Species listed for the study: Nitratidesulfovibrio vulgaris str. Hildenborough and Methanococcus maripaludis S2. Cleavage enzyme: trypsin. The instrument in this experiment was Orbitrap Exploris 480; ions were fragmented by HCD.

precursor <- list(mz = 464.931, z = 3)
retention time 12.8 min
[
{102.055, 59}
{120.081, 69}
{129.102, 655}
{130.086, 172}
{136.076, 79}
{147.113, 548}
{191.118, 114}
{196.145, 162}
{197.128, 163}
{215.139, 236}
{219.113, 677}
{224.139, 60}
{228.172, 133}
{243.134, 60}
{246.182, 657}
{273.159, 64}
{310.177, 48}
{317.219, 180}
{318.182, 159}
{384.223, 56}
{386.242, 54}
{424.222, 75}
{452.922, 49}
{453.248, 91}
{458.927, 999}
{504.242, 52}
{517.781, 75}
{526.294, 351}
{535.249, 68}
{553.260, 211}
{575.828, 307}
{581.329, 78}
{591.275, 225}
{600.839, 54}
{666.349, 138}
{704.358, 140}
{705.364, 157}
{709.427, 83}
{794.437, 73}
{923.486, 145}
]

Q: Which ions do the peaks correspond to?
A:
| m/z | ion |
|---|---|
| 458.927 | precursor-18^3 |
| 129.102 | y1-18 |
| 147.113 | y1 |
| 526.294 | y8^2 |
| 575.828 | y9^2 |
| 215.139 | a2 |
| 553.260 | y4 |
| 130.086 | y1-17 |
| 923.486 | y7 |
| 666.349 | y5 |
| 228.172 | int(VK) |
| 709.427 | b6-18 |
| 136.076 | imm. Y |
| 581.329 | b5-18 |
| 424.222 | y3 |
| 517.781 | y8-17^2 |
| 794.437 | y6 |
| 535.249 | y4-18 |
| 243.134 | b2 |
| 102.055 | a1 |
| 384.223 | y9^3 |
| 386.242 | int(KEK) |
| 310.177 | y2 |

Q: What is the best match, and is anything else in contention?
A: ELVKEKIENYK, probability 0.99